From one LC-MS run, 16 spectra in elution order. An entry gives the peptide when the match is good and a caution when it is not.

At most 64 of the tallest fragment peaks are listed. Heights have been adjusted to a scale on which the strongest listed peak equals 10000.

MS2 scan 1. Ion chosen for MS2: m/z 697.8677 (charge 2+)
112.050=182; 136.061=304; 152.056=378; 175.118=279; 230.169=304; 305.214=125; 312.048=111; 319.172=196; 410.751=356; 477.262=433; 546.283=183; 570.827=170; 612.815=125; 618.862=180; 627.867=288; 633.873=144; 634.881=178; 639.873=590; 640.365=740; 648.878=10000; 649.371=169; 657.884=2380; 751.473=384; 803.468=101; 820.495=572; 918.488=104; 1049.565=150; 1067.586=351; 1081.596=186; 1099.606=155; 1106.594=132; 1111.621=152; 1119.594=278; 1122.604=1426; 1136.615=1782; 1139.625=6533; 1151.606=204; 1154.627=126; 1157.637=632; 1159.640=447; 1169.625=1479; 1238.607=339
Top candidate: [+304.2071]-GDS[+79.9663]K[+304.2071]GSR
Confidence: 99%
Molecular formula: C42[13C]14H98N13[15N]4O21P | Matched intensity: 38%
Fragment assignments: 175.118: y1, 319.172: y3, 751.473: y4, 477.262: b2, 820.495: y5-H3PO4, 410.751: y5-H3PO4++, 546.283: b3-H3PO4, 648.878: prec-H3PO4++, 305.214: tag ion

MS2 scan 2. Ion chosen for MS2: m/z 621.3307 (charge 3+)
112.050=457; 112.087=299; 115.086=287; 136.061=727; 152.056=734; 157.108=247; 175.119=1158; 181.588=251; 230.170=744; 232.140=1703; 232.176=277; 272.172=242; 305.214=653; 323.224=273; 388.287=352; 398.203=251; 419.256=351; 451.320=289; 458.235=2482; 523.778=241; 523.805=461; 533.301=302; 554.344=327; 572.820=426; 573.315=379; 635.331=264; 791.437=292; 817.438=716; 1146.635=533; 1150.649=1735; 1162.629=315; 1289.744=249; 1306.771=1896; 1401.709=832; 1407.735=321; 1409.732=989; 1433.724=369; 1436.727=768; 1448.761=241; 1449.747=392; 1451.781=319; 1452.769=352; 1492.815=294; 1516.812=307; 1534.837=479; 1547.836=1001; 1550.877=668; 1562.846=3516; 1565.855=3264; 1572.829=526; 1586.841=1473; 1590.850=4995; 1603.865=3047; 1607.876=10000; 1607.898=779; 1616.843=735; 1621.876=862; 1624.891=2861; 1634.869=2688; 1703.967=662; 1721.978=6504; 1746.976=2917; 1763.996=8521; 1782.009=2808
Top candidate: [+304.2071]-NSERK[+304.2071]T[+79.9663]PEGR
Confidence: 90%
Molecular formula: C62[13C]14H131N20[15N]4O27P | Matched intensity: 11%
Fragment assignments: 175.119: y1, 232.140: y2, 458.235: y4, 419.256: b1, 635.331: b3, 791.437: b4, 157.108: y1-H2O, 1306.771: b6-H3PO4, 112.087: immonium R-NH3, 305.214: tag ion

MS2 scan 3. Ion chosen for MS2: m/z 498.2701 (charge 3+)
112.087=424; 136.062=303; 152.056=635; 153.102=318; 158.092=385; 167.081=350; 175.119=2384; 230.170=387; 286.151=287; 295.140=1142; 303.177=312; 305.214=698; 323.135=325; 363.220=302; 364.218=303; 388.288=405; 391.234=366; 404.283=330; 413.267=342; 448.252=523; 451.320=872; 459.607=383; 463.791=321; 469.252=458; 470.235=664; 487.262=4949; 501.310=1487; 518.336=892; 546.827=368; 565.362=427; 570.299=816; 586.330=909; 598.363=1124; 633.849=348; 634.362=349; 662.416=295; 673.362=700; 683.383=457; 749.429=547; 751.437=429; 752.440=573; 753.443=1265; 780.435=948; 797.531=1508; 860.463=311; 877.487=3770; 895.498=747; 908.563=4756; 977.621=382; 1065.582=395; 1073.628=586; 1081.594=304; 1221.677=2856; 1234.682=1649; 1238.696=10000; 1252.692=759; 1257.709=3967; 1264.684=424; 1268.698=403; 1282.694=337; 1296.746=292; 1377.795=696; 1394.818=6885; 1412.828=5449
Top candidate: [+304.2071]-GRPPLT[+79.9663]PSQR
Confidence: 99%
Molecular formula: C55[13C]7H107N18[15N]2O20P | Matched intensity: 33% | Protein match: Histone-lysine N-methyltransferase 2B (Kmt2b, O08550) | Location: 480-489
Fragment assignments: 175.119: y1, 303.177: y2, 487.262: y4, 518.336: b2, 413.267: b5++, 158.092: y1-NH3, 286.151: y2-NH3, 469.252: y4-H2O, 470.235: y4-NH3, 570.299: y5-H3PO4, 683.383: y6-H3PO4, 780.435: y7-H3PO4, 877.487: y8-H3PO4, 501.310: b2-NH3, 598.363: b3-NH3, 908.563: b6-H3PO4, 546.827: b8-H3PO4++, 112.087: immonium R-NH3, 305.214: tag ion

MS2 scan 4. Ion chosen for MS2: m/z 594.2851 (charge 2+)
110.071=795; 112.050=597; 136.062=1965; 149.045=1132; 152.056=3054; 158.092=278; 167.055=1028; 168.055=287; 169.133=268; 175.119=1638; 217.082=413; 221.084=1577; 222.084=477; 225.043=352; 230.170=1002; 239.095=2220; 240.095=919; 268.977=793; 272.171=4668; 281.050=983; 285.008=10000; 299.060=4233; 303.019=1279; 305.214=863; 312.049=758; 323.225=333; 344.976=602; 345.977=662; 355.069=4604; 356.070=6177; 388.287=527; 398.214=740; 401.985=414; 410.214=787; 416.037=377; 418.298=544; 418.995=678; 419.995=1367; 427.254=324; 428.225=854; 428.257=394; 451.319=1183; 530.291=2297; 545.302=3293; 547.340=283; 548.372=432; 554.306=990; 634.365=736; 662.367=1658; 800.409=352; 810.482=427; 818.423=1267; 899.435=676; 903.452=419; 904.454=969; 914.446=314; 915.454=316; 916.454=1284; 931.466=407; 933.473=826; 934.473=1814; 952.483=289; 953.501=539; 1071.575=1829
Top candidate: [+304.2071]-LEDSS[+79.9663]PR
Confidence: 90%
Alternatives: [+304.2071]-LEDS[+79.9663]SPR, probability 5%
Same sequence; the site is what is uncertain.
Molecular formula: C40[13C]7H80N11[15N]2O20P | Matched intensity: 14%
Fragment assignments for the leading candidate: 175.119: y1, 272.171: y2, 418.298: b1, 547.340: b2, 662.367: b3, 158.092: y1-NH3, 428.225: y4-H3PO4, 818.423: b5-H3PO4, 305.214: tag ion

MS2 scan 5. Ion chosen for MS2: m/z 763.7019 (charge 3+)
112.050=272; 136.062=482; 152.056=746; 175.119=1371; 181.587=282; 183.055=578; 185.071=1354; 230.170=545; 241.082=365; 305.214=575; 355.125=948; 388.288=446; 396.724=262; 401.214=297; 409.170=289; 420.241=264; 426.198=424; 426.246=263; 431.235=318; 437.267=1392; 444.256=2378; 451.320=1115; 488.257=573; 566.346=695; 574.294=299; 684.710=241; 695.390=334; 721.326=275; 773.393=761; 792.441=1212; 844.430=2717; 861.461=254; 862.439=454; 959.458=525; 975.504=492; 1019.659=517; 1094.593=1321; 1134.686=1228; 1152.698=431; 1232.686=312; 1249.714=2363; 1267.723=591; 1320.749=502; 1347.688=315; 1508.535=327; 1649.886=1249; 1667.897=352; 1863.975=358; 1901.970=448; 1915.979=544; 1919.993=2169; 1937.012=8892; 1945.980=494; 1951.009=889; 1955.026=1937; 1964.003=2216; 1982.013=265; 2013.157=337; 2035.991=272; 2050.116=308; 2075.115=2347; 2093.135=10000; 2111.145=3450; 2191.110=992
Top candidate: [+304.2071]-RK[+304.2071]GS[+79.9663]DDAPYS[+79.9663]PTAR
Confidence: 98%
Molecular formula: C79[13C]14H153N23[15N]4O35P2 | Matched intensity: 21% | Protein match: Lysine-specific demethylase PHF2 (Phf2, Q9WTU0) | Location: 890-903
Fragment assignments: 175.119: y1, 444.256: y4, 1232.686: b5, 1347.688: b6, 426.246: y4-H2O, 773.393: y7-H3PO4, 844.430: y8-H3PO4, 959.458: y9-H3PO4, 1019.659: b4-H3PO4, 1134.686: b5-H3PO4, 1249.714: b6-H3PO4, 1320.749: b7-H3PO4, 1945.980: b12-H3PO4, 305.214: tag ion

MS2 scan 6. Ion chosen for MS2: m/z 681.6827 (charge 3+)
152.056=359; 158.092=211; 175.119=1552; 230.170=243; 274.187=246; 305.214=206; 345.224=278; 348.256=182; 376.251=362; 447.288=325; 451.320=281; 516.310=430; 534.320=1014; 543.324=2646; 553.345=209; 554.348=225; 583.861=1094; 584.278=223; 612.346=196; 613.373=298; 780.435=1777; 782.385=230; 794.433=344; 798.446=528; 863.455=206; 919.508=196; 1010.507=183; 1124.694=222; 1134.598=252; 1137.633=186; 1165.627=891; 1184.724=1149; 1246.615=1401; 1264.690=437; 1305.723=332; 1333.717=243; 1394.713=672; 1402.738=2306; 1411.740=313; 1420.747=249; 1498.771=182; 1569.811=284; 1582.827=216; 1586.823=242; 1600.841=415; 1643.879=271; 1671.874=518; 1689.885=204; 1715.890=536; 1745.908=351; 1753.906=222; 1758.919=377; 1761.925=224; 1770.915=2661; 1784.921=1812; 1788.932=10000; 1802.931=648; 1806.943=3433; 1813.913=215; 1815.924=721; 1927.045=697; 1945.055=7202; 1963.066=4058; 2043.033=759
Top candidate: [+304.2071]-AASPYSQRPAS[+79.9663]PTAVR
Confidence: 98%
Molecular formula: C79[13C]7H141N24[15N]2O29P | Matched intensity: 28% | Protein match: Plakophilin-4 (Pkp4, Q68FH0) | Location: 270-285
Fragment assignments: 175.119: y1, 274.187: y2, 345.224: y3, 543.324: y5, 376.251: b1, 447.288: b2, 534.320: b3, 794.433: b5, 1165.627: b8, 1333.717: b10, 158.092: y1-NH3, 612.346: y6-H3PO4, 780.435: y8-H3PO4, 1411.740: y13-H3PO4, 1498.771: y14-H3PO4, 1569.811: y15-H3PO4, 516.310: b3-H2O, 863.455: b6-H2O, 1402.738: b11-H3PO4, 1600.841: b13-H3PO4, 1671.874: b14-H3PO4, 348.256: a1, 1137.633: a8, 1305.723: a10, 2043.033: prec, 305.214: tag ion

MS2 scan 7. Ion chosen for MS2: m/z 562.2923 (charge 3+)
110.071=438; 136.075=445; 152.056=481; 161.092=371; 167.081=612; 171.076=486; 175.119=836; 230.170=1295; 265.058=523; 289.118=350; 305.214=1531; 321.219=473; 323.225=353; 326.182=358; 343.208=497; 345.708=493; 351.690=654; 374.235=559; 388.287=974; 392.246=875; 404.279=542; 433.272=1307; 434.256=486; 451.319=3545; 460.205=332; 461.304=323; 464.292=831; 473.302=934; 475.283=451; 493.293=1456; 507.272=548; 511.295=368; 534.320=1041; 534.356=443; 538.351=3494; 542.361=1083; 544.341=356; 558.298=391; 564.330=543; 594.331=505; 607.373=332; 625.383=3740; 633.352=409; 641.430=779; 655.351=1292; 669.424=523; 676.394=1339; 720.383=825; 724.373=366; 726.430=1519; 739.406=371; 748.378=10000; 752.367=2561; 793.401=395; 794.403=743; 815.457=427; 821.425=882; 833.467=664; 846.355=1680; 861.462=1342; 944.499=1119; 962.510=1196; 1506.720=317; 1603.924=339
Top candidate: [+304.2071]-STAS[+79.9663]DLTSSK[+304.2071]
Confidence: 99%
Molecular formula: C55[13C]14H120N13[15N]4O28P | Matched intensity: 50% | Protein match: Pleckstrin homology domain-containing family M member 2 (Plekhm2, Q80TQ5) | Location: 230-239
Fragment assignments: 451.319: y1, 538.351: y2, 625.383: y3, 726.430: y4, 392.246: b1, 493.293: b2, 564.330: b3, 846.355: b5, 607.373: y3-H2O, 475.283: b2-H2O, 633.352: b4-H3PO4, 748.378: b5-H3PO4, 861.462: b6-H3PO4, 962.510: b7-H3PO4, 305.214: tag ion

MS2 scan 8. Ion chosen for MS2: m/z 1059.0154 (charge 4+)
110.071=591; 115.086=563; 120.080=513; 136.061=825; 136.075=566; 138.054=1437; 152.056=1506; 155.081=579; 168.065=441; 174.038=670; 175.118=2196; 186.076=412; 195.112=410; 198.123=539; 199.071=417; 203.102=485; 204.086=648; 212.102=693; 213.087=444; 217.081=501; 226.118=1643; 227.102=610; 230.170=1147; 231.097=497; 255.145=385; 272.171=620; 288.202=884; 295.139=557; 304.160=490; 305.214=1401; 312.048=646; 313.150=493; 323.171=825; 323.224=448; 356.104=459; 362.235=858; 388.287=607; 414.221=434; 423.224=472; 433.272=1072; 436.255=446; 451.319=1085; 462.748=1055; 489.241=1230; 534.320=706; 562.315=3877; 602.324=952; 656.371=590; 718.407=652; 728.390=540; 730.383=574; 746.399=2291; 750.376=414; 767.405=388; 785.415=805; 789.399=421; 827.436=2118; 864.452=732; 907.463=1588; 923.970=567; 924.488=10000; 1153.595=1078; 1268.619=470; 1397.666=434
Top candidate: [+304.2071]-GAEPSPGGT[+79.9663]PQPSRPGSPTGPPEVITEDTQPPQLGQER
Confidence: 45%
Alternatives: [+304.2071]-GAEPSPGGTPQPSRPGS[+79.9663]PTGPPEVITEDTQPPQLGQER, probability 30%; [+304.2071]-GAEPSPGGTPQPS[+79.9663]RPGSPTGPPEVITEDTQPPQLGQER, probability 10%
Same sequence; the site is what is uncertain.
Protein match: B-cell CLL/lymphoma 7 protein family member C (Bcl7c, O08664) | Location: 110-147
Fragment assignments for the leading candidate: 175.118: y1, 304.160: y2, 489.241: y4, 602.324: y5, 730.383: y6, 827.436: y7, 414.221: y7++, 924.488: y8, 462.748: y8++, 1153.595: y10, 1268.619: y11, 1397.666: y12, 362.235: b1, 433.272: b2, 562.315: b3, 746.399: b5, 907.463: y8-NH3, 728.390: b5-H2O, 923.970: b17-H3PO4++, 534.320: a3, 718.407: a5, 155.081: internal-PG, 195.112: internal-PP, 198.123: internal-PQ-CO, 199.071: internal-DT-H2O, 203.102: internal-TE-CO, 212.102: internal-PGG, 213.087: internal-TE-H2O, 217.081: internal-DT, 226.118: internal-PQ, 227.102: internal-EP, 231.097: internal-TE, 295.139: internal-QPS-H2O, 313.150: internal-QPS, 323.171: internal-PQP, 423.224: internal-PPEV, 436.255: internal-PPQL, 305.214: tag ion

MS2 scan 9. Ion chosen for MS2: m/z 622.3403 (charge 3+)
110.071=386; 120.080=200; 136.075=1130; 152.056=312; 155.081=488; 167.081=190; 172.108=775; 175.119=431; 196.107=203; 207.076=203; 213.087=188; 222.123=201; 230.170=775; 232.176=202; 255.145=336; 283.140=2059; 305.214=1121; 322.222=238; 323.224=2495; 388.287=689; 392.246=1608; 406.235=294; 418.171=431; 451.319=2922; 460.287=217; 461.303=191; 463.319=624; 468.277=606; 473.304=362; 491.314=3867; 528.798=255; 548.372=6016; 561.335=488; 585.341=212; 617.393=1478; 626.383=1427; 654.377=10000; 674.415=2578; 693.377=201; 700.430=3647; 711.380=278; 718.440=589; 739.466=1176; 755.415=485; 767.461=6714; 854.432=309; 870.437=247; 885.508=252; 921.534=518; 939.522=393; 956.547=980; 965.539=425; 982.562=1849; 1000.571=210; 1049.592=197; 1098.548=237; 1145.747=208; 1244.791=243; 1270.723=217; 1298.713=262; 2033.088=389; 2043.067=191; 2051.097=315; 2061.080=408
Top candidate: [+304.2071]-SVYLPGQTS[+79.9663]PK[+304.2071]
Confidence: 95%
Molecular formula: C69[13C]14H136N15[15N]4O26P | Matched intensity: 64% | Protein match: BTB/POZ domain-containing protein 7 (Btbd7, Q8CFE5) | Location: 986-996
Fragment assignments: 451.319: y1, 548.372: y2, 1098.548: y7, 392.246: b1, 491.314: b2, 654.377: b3, 767.461: b4, 921.534: b6, 1049.592: b7, 617.393: y3-H3PO4, 718.440: y4-H3PO4, 1000.571: y7-H3PO4, 473.304: b2-H2O, 463.319: a2, 626.383: a3, 739.466: a4, 155.081: internal-PG, 283.140: internal-PGQ, 136.075: immonium Y, 305.214: tag ion

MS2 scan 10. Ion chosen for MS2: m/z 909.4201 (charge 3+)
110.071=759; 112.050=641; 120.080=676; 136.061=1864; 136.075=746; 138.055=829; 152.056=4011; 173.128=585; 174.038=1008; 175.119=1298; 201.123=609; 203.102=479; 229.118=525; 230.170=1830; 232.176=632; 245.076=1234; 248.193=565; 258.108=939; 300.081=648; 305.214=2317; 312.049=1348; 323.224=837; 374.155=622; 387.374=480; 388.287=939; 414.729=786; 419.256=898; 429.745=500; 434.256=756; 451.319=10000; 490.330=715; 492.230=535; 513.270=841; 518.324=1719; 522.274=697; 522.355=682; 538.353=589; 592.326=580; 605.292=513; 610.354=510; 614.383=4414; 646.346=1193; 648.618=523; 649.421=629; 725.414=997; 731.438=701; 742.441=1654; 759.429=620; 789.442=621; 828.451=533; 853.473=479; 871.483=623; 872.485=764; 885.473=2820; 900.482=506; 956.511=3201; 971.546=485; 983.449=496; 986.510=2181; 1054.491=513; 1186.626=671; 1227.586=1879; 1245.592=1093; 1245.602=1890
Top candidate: [+304.2071]-TGS[+79.9663]NIS[+79.9663]GASSDVSLDEQYK[+304.2071]
Confidence: 80%
Alternatives: [+304.2071]-T[+79.9663]GSNIS[+79.9663]GASSDVSLDEQYK[+304.2071], probability 15%
Same sequence; the site is what is uncertain.
Protein match: Oxysterol-binding protein 1 (Osbp, Q3B7Z2) | Location: 375-393
Fragment assignments for the leading candidate: 451.319: y1, 614.383: y2, 742.441: y3, 871.483: y4, 986.510: y5, 1186.626: y7, 725.414: y3-NH3, 853.473: y4-H2O, 646.346: b4-H3PO4, 759.429: b5-H3PO4, 983.449: b7-H3PO4, 1054.491: b8-H3PO4, 136.075: immonium Y, 305.214: tag ion

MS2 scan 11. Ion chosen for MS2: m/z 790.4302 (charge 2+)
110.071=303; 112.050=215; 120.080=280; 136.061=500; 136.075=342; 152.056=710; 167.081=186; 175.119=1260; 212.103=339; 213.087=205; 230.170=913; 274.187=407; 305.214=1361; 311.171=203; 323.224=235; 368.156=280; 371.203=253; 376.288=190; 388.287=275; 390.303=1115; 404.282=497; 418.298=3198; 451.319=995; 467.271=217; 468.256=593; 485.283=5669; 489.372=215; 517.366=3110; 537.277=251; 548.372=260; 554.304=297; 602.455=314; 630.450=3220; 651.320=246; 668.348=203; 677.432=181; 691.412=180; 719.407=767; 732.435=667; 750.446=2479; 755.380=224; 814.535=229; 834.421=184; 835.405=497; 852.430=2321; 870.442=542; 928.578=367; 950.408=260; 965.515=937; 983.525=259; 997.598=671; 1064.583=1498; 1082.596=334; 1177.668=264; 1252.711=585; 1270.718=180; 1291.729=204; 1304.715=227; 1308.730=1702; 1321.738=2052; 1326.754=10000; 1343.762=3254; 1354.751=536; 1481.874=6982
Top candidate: [+304.2071]-LVLPSNS[+79.9663]PNVR
Confidence: 99%
Molecular formula: C60[13C]7H116N17[15N]2O22P | Matched intensity: 42% | Protein match: Centromere protein C (Cenpc, P49452) | Location: 693-703
Fragment assignments: 175.119: y1, 274.187: y2, 485.283: y4, 950.408: y8, 418.298: b1, 517.366: b2, 630.450: b3, 814.535: b5, 928.578: b6, 371.203: y3-NH3, 467.271: y4-H2O, 468.256: y4-NH3, 554.304: y5-H3PO4, 668.348: y6-H3PO4, 755.380: y7-H3PO4, 852.430: y8-H3PO4, 965.515: y9-H3PO4, 1064.583: y10-H3PO4, 997.598: b7-H3PO4, 390.303: a1, 489.372: a2, 602.455: a3, 311.171: internal-PNV, 305.214: tag ion

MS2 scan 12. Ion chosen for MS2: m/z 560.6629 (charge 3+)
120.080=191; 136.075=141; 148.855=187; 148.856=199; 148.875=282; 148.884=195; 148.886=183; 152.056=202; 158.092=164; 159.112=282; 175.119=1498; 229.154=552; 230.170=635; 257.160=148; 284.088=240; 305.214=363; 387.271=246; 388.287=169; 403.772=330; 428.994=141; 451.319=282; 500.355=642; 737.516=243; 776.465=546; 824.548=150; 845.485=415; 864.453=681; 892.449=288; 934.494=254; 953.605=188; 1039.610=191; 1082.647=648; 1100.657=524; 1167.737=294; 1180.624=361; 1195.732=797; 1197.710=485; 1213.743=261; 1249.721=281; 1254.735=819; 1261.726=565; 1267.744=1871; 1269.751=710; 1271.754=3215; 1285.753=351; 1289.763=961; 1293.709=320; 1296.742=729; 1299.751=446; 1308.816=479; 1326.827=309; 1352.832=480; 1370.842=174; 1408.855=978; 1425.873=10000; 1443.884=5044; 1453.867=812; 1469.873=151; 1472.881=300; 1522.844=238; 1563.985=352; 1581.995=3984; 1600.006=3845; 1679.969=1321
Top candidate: [+304.2071]-K[+304.2071]S[+79.9663]FEILVR
Confidence: 90%
Molecular formula: C62[13C]14H129N14[15N]4O21P | Matched intensity: 17% | Protein match: Pro-interleukin-16 (Il16, O54824) | Location: 582-589
Fragment assignments: 175.119: y1, 387.271: y3, 500.355: y4, 776.465: y6, 737.516: b1, 1180.624: b4, 1293.709: b5, 158.092: y1-NH3, 257.160: y2-NH3, 845.485: y7-H3PO4, 403.772: b2-H3PO4++, 953.605: b3-H3PO4, 1082.647: b4-H3PO4, 1195.732: b5-H3PO4, 1308.816: b6-H3PO4, 1679.969: prec, 120.080: immonium F, 305.214: tag ion

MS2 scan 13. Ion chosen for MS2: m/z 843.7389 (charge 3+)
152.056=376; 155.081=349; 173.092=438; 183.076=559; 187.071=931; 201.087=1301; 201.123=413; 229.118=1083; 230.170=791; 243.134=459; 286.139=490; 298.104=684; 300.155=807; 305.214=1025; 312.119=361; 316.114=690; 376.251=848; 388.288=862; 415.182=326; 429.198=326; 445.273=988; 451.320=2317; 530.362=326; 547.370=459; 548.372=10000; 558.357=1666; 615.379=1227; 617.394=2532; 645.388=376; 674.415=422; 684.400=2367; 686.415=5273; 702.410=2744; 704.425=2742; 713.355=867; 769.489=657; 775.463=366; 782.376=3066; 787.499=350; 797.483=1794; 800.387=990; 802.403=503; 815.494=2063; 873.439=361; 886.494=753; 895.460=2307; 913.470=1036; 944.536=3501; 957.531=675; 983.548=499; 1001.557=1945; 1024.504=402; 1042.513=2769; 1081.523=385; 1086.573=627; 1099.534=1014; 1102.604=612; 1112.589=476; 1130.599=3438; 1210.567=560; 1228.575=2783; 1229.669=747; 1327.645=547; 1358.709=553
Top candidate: [+304.2071]-AS[+79.9663]LGSLEGEVEAEASS[+79.9663]PK[+304.2071]
Confidence: 98%
Molecular formula: C89[13C]14H173N21[15N]4O43P2 | Matched intensity: 78% | Protein match: AHNAK nucleoprotein (Ahnak, E9Q616) | Location: 5521-5538
Fragment assignments: 451.320: y1, 548.372: y2, 802.403: y4, 873.439: y5, 376.251: b1, 713.355: b4, 800.387: b5, 913.470: b6, 1042.513: b7, 1099.534: b8, 1228.575: b9, 1327.645: b10, 530.362: y2-H2O, 617.394: y3-H3PO4, 704.425: y4-H3PO4, 775.463: y5-H3PO4, 445.273: b2-H3PO4, 558.357: b3-H3PO4, 615.379: b4-H3PO4, 702.410: b5-H3PO4, 782.376: b5-H2O, 815.494: b6-H3PO4, 895.460: b6-H2O, 944.536: b7-H3PO4, 1024.504: b7-H2O, 1001.557: b8-H3PO4, 1081.523: b8-H2O, 1130.599: b9-H3PO4, 1210.567: b9-H2O, 1229.669: b10-H3PO4, 1358.709: b11-H3PO4, 173.092: internal-EA-CO, 183.076: internal-EA-H2O, 187.071: internal-EG, 201.087: internal-EA, 201.123: internal-SL, 229.118: internal-EV, 243.134: internal-LE, 286.139: internal-GEV, 298.104: internal-EGE-H2O, 300.155: internal-LEG, 316.114: internal-EGE, 415.182: internal-EGEV, 429.198: internal-LEGE, 305.214: tag ion

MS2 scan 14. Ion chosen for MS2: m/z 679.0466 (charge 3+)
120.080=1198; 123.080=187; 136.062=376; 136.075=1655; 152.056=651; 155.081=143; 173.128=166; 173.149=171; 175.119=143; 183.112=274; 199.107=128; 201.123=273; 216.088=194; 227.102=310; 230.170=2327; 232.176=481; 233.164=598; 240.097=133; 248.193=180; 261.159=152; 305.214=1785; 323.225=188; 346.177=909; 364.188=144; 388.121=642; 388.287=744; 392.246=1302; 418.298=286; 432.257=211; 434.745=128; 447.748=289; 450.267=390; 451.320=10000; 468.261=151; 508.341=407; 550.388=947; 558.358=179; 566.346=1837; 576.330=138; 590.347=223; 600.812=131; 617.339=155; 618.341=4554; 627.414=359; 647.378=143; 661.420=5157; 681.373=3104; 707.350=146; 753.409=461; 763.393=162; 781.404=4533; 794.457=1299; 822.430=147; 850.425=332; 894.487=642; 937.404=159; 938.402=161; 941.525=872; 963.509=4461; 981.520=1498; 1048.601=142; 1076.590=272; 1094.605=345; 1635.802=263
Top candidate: [+304.2071]-SPEYLSLFIDDK[+304.2071]
Confidence: 99%
Molecular formula: C82[13C]14H149N15[15N]4O28 | Matched intensity: 72%
Fragment assignments: 451.320: y1, 566.346: y2, 681.373: y3, 794.457: y4, 941.525: y5, 392.246: b1, 618.341: b3, 781.404: b4, 894.487: b5, 981.520: b6, 1094.605: b7, 763.393: b4-H2O, 963.509: b6-H2O, 1076.590: b7-H2O, 590.347: a3, 753.409: a4, 173.128: internal-LS-CO, 183.112: internal-LS-H2O, 199.107: internal-PE-CO, 201.123: internal-LS, 227.102: internal-PE, 233.164: internal-LF-CO, 261.159: internal-LF, 346.177: internal-YLS-H2O, 364.188: internal-YLS, 120.080: immonium F, 136.075: immonium Y, 305.214: tag ion

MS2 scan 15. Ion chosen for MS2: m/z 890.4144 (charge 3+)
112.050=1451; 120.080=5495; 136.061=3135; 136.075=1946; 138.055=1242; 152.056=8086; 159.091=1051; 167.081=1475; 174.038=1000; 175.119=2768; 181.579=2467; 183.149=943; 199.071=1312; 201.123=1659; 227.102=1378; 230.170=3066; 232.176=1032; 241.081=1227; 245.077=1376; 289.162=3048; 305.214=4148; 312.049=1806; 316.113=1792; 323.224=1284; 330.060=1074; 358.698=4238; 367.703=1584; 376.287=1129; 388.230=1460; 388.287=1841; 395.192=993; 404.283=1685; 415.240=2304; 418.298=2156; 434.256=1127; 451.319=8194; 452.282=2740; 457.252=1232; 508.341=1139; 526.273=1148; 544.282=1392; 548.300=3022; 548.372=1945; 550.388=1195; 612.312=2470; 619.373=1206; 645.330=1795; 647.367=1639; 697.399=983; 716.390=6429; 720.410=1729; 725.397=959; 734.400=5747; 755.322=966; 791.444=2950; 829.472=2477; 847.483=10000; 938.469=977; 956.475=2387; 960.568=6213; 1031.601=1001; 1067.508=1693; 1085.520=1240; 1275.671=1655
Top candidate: [+304.2071]-ENVSLLAEDLEES[+79.9663]LTSS[+79.9663]VGGR
Confidence: 90%
Alternatives: [+304.2071]-ENVSLLAEDLEES[+79.9663]LTS[+79.9663]SVGGR, probability 5%
Same sequence; the site is what is uncertain.
Molecular formula: C99[13C]7H180N26[15N]2O47P2 | Matched intensity: 39% | Protein match: Nuclear pore complex protein Nup133 (Nup133, Q8R0G9) | Location: 476-496
Fragment assignments for the leading candidate: 175.119: y1, 289.162: y3, 388.230: y4, 434.256: b1, 548.300: b2, 647.367: b3, 734.400: b4, 847.483: b5, 960.568: b6, 1031.601: b7, 1275.671: b9, 457.252: y5-H3PO4, 544.282: y6-H3PO4, 645.330: y7-H3PO4, 716.390: b4-H2O, 829.472: b5-H2O, 619.373: a3, 316.113: internal-AED, 305.214: tag ion

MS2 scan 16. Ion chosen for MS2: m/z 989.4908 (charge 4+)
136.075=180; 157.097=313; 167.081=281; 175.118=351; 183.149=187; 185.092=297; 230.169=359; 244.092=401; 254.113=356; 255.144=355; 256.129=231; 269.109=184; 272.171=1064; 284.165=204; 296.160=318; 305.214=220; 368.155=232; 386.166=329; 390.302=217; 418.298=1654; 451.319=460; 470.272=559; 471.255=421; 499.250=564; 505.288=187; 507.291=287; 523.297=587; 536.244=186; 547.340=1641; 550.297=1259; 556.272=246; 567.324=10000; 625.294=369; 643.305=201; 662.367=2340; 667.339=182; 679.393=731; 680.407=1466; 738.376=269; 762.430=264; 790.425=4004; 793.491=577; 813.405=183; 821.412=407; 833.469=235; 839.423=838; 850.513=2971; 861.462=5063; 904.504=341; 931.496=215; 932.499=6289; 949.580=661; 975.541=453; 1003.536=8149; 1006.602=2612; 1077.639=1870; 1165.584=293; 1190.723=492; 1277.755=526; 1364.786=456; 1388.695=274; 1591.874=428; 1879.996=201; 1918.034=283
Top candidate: [+304.2071]-LEDQAAAPSSGGLGSLT[+79.9663]PSAAGS[+79.9663]TSSLAGVGLLPPTPR
Confidence: 30%
Alternatives: [+304.2071]-LEDQAAAPSSGGLGS[+79.9663]LTPSAAGS[+79.9663]TSSLAGVGLLPPTPR, probability 20%; [+304.2071]-LEDQAAAPSSGGLGSLT[+79.9663]PSAAGST[+79.9663]SSLAGVGLLPPTPR, probability 10%; [+304.2071]-LEDQAAAPSSGGLGSLT[+79.9663]PS[+79.9663]AAGSTSSLAGVGLLPPTPR, probability 5%
Same sequence; the site is what is uncertain.
Fragment assignments for the leading candidate: 175.118: y1, 272.171: y2, 470.272: y4, 567.324: y5, 284.165: y5++, 680.407: y6, 793.491: y7, 850.513: y8, 949.580: y9, 1006.602: y10, 1077.639: y11, 1190.723: y12, 1277.755: y13, 1364.786: y14, 418.298: b1, 547.340: b2, 662.367: b3, 790.425: b4, 861.462: b5, 932.499: b6, 1003.536: b7, 1388.695: b12, 255.144: y2-NH3, 550.297: y5-NH3, 1591.874: y17-H3PO4, 1918.034: y21-H3PO4, 390.302: a1, 762.430: a4, 833.469: a5, 904.504: a6, 975.541: a7, 157.097: internal-GV, 167.081: internal-PS-H2O, 185.092: internal-PS, 244.092: internal-DQ, 256.129: internal-APS, 296.160: internal-PPT, 386.166: internal-DQAA, 499.250: internal-PSSGGL, 305.214: tag ion

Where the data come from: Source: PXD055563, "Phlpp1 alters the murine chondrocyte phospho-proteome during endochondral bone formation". The analysed material came from Mus musculus. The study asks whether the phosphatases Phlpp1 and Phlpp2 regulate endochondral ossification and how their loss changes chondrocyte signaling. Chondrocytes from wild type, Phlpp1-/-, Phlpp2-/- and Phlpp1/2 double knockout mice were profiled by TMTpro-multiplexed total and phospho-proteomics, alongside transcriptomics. Conditions of this sample: material: chondrocytes; extract: phosphopeptide enriched (Fe-NTA); fraction: 07. Protein digestion was performed with trypsin. Mass spectrometer used: Orbitrap Fusion Lumos.